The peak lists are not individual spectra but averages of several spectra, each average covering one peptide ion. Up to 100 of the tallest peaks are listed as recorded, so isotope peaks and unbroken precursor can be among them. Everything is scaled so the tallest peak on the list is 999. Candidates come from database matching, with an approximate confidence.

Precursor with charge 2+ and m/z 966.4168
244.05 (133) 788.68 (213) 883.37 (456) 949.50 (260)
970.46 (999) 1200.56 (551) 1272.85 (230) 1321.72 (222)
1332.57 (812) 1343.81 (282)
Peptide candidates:
* SGNQDVMVMSPDSDFFR (60%)
Fragment annotation: 970.46 -> y8, 1200.56 -> y10, 883.37 -> y7

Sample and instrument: Taxon: Escherichia coli. The technique used to fragment the peptides was HCD. Expect fragment mass errors of up to 0.5 m/z.